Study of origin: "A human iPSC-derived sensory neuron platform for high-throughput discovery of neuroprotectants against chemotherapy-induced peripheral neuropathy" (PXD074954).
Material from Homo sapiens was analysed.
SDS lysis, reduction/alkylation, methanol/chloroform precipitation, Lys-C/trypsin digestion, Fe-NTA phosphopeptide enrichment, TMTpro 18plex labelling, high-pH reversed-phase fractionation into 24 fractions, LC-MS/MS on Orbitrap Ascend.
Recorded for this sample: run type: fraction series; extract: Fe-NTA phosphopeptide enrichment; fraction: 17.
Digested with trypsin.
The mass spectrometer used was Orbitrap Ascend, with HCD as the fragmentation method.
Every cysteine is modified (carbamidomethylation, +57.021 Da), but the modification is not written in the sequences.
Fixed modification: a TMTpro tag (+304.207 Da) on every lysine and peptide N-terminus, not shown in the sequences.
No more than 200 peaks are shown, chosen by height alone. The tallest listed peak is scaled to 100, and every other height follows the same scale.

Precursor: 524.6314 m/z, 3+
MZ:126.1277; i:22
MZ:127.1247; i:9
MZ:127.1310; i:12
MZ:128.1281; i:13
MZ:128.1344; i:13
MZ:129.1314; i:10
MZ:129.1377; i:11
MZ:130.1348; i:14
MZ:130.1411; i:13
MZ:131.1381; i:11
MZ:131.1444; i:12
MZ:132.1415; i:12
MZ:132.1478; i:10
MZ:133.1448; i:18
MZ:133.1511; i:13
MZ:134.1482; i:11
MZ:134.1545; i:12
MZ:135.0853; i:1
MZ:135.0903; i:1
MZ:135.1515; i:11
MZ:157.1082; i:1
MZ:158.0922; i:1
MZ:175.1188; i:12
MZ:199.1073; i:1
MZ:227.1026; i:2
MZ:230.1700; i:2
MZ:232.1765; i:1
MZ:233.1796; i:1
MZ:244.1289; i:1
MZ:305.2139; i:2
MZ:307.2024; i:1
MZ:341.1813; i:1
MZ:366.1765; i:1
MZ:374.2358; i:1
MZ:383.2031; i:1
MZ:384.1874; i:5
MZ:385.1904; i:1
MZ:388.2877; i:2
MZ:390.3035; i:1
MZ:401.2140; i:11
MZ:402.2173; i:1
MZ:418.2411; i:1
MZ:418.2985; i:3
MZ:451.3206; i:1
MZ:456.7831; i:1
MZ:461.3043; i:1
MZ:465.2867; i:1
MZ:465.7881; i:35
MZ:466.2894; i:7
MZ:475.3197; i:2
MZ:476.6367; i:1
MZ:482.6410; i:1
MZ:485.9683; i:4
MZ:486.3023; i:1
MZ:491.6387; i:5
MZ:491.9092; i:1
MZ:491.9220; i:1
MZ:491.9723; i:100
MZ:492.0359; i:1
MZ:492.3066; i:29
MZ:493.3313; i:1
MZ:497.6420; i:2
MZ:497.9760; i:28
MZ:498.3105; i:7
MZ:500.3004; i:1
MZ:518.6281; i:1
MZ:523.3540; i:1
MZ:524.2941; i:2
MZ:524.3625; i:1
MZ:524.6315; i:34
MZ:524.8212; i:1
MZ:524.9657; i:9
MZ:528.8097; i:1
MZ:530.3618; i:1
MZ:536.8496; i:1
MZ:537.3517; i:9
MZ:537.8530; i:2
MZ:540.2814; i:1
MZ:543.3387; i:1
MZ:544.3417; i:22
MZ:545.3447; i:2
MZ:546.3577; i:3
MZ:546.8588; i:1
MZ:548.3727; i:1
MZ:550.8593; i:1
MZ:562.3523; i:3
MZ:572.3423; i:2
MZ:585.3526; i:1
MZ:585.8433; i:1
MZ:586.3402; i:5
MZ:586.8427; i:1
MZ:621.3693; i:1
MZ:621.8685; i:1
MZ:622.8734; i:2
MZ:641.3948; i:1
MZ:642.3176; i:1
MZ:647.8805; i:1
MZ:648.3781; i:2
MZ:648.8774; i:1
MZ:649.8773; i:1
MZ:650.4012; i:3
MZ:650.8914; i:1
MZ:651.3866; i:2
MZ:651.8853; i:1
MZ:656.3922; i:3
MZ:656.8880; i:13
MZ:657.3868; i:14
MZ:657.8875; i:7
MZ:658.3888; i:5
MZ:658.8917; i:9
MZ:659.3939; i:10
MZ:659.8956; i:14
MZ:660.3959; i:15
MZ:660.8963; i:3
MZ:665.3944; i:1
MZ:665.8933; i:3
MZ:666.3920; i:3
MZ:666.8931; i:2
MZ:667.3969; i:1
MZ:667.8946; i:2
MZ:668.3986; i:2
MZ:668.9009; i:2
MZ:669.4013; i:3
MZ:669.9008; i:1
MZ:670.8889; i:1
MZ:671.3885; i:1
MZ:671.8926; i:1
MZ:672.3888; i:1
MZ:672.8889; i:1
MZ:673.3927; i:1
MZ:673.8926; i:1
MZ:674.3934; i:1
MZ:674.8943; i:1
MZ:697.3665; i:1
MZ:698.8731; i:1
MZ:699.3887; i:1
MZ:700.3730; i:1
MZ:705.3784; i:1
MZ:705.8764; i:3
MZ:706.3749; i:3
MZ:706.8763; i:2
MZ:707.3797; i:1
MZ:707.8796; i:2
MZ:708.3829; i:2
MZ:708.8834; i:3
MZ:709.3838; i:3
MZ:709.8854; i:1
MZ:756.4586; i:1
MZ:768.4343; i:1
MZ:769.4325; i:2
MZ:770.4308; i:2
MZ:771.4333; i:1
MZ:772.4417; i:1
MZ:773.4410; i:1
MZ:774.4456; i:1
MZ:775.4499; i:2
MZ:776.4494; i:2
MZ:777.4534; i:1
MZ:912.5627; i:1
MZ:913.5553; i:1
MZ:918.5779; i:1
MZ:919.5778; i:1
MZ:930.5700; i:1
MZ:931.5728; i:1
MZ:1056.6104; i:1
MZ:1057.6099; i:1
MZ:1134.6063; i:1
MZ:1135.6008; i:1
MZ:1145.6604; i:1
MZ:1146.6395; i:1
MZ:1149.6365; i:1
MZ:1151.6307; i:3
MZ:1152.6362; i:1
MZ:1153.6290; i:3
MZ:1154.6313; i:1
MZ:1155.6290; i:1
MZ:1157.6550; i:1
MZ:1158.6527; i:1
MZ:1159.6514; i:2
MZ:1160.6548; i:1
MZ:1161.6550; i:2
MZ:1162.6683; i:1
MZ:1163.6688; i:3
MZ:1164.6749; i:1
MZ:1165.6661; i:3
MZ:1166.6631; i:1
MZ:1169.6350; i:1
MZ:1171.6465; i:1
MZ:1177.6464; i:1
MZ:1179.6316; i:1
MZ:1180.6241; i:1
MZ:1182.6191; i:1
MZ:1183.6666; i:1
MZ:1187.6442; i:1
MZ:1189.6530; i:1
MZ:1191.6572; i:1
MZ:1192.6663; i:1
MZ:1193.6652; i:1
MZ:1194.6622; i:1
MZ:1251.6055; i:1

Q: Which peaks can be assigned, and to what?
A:
| m/z | ion |
|---|---|
| 175.1188 | y1 |
| 401.2140 | y3 |
| 930.5700 | y5 |
| 465.7881 | y5^2 |
| 418.2985 | b1 |
| 475.3197 | b2 |
| 642.3176 | b3 |
| 586.3402 | b5^2 |
| 699.3887 | b7^2 |
| 157.1082 | y1-18 |
| 158.0922 | y1-17 |
| 383.2031 | y3-18 |
| 384.1874 | y3-17 |
| 912.5627 | y5-18 |
| 456.7831 | y5-18^2 |
| 500.3004 | y6-98^2 |
| 540.2814 | y6-18^2 |
| 1056.6104 | y7-98 |
| 528.8097 | y7-98^2 |
| 544.3417 | b3-98 |
| 641.3948 | b4-98 |
| 537.3517 | b5-98^2 |
| 650.4012 | b7-98^2 |
| 390.3035 | a1 |
| 491.9723 | precursor-98^3 |
| 518.6281 | precursor-18^3 |
| 524.6315 | precursor^3 |
| 199.1073 | int. PE-28 |
| 227.1026 | int. PE |
| 530.3618 | int. PK |
| 756.4586 | int. PKPE |
| 305.2139 | intact tag |
| 126.1277 | reporter ion |
| 127.1247 | reporter ion |
| 127.1310 | reporter ion |
| 128.1281 | reporter ion |
| 128.1344 | reporter ion |
| 129.1314 | reporter ion |
| 129.1377 | reporter ion |
| 130.1348 | reporter ion |
| 130.1411 | reporter ion |
| 131.1381 | reporter ion |
| 131.1444 | reporter ion |
| 132.1415 | reporter ion |
| 132.1478 | reporter ion |
| 133.1448 | reporter ion |
| 133.1511 | reporter ion |
| 134.1482 | reporter ion |
| 134.1545 | reporter ion |
| 135.1515 | reporter ion |
| 385.1904 | y3-17 isotope |
| 402.2173 | y3 isotope |
| 466.2894 | y5^2 isotope |
| 492.3066 | precursor-98^3 isotope |
| 524.9657 | precursor^3 isotope |
| 537.8530 | b5-98^2 isotope |
| 545.3447 | b3-98 isotope |
| 586.8427 | b5^2 isotope |
| 931.5728 | y5 isotope |
| 1057.6099 | y7-98 isotope |

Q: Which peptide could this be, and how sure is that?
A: LGS(+79.97)PKPER - 99%

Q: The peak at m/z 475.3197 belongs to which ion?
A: m/z 475.3197 is labelled b2, which refers to the first 2 residues (LG), charge 1+.

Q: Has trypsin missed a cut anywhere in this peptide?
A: Missed sites: 0.